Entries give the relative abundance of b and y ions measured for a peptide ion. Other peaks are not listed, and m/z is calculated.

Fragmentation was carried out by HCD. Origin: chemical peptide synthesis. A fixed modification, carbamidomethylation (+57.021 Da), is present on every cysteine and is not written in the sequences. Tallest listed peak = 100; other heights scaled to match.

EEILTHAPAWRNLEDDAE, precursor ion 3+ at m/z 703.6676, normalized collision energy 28
[
{148.0604, 100} y(1)
{219.0975, 20} y(2)
{259.0925, 18} b(2)
{372.1765, 10} b(3)
{586.3083, 4} b(5)
{723.3672, 6} b(6)
{762.3473, 3} y(13)^2+
{766.4044, 7} b(13)^2+
{794.4043, 18} b(7)
{812.8712, 4} y(14)^2+
{830.9257, 7} b(14)^2+
{888.4392, 7} b(15)^2+
{925.9552, 4} y(16)^2+
{945.9527, 58} b(16)^2+
{981.4713, 31} b(17)^2+
{990.4765, 2} y(17)^2+
{1315.5913, 5} y(11)
]

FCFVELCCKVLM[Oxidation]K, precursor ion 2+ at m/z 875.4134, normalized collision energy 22
[
{147.1128, 26} y(1)
{294.1482, 47} y(2)
{308.1064, 66} b(2)
{407.2323, 50} y(3)
{455.1747, 70} b(3)
{506.3007, 28} y(4)
{554.2432, 42} b(4)
{683.2858, 52} b(5)
{721.8638, 100} y(11)^2+
{794.4263, 26} y(6)
{796.3698, 42} b(6)
{801.8792, 26} y(12)^2+
{802.3606, 40} b(12)^2+
{954.4570, 71} y(7)
{1067.5410, 87} y(8)
{1196.5836, 74} y(9)
{1295.6520, 60} y(10)
{1343.5945, 61} b(10)
{1442.7205, 52} y(11)
{1456.6786, 47} b(11)
]

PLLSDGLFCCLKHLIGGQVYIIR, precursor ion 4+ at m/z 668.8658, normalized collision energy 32
[
{175.1190, 20} y(1)
{211.1441, 100} b(2)
{282.6788, 8} y(4)^2+
{288.2030, 18} y(2)
{324.2282, 21} b(3)
{332.2130, 4} y(5)^2+
{401.2871, 29} y(3)
{411.2602, 8} b(4)
{509.8058, 2} y(9)^2+
{514.5916, 12} b(13)^3+
{526.2871, 14} b(5)
{552.2863, 9} b(14)^3+
{564.3504, 90} y(4)
{566.3478, 4} y(10)^2+
{583.3086, 15} b(6)
{589.9810, 2} b(15)^3+
{610.6674, 3} y(15)^3+
{634.8773, 7} y(11)^2+
{659.6902, 5} y(16)^3+
{663.4188, 40} y(5)
{670.6815, 7} b(18)^3+
{696.3926, 15} b(7)
{698.9248, 5} y(12)^2+
{703.7043, 4} b(19)^3+
{716.3921, 11} y(18)^3+
{754.7344, 4} y(19)^3+
{771.3838, 19} b(13)^2+
{783.7451, 20} y(20)^3+
{791.4774, 10} y(6)
{821.4398, 31} y(21)^3+
{827.9258, 13} b(14)^2+
{835.4822, 12} y(14)^2+
{843.4611, 6} b(8)
{848.4988, 12} y(7)
{859.1344, 8} y(22)^3+
{884.4678, 5} b(15)^2+
{905.5203, 82} y(8)
{915.4975, 21} y(15)^2+
{989.0317, 19} y(16)^2+
{1005.5186, 7} b(18)^2+
{1018.6044, 24} y(9)
{1074.0845, 3} y(18)^2+
{1175.1139, 9} y(20)^2+
{1268.7473, 4} y(11)
]

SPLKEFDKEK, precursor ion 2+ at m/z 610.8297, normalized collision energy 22
[
{147.1128, 34} y(1)
{185.0921, 15} b(2)
{276.1554, 23} y(2)
{298.1761, 29} b(3)
{404.2504, 100} y(3)
{426.2711, 26} b(4)
{462.2453, 4} y(7)^2+
{518.7873, 55} y(8)^2+
{519.2773, 23} y(4)
{537.7769, 36} b(9)^2+
{555.3137, 19} b(5)
{567.3137, 29} y(9)^2+
{666.3457, 23} y(5)
{702.3821, 7} b(6)
{795.3883, 51} y(6)
{817.4091, 88} b(7)
{923.4833, 32} y(7)
{945.5040, 18} b(8)
{1036.5674, 20} y(8)
{1074.5466, 34} b(9)
]

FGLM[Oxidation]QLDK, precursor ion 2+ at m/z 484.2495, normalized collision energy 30
[
{147.1128, 15} y(1)
{205.0972, 28} b(2)
{262.1397, 22} y(2)
{318.1812, 8} b(3)
{325.6625, 1} y(5)^2+
{375.2238, 10} y(3)
{382.2046, 18} y(6)^2+
{410.7153, 4} y(7)^2+
{465.2166, 7} b(4)
{503.2824, 15} y(4)
{593.2752, 4} b(5)
{650.3178, 45} y(5)
{706.3593, 3} b(6)
{763.4019, 32} y(6)
{820.4233, 100} y(7)
]